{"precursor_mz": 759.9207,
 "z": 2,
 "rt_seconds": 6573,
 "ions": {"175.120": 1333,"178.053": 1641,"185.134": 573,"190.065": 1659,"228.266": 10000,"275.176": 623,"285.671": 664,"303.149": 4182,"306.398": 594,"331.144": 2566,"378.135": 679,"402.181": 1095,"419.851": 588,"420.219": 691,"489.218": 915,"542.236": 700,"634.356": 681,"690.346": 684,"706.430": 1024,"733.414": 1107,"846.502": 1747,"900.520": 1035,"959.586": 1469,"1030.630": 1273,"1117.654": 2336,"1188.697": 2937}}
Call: (cam)-C(cam)LASAIIVITTSGR
Probability: 70%
Fragment annotation:
y(1)+ 175.12
a(1)+ 190.07
a(2)+ 303.15
b(2)+ 331.14
b(3)+ 402.18
y(4)+ 420.22
b(4)+ 489.22
b(5)-H2O+ 542.24
y(6)+ 634.36
y(7)+ 733.41
y(8)+ 846.50
y(9)+ 959.59
y(10)+ 1030.63
y(11)+ 1117.65
y(12)+ 1188.70

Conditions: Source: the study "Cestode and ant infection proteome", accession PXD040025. The biological source of the sample is Temnothorax nylanderi. The protein sample was treated with trypsin for digestion. Mass spectrometer Q Exactive HF, fragmentation HCD.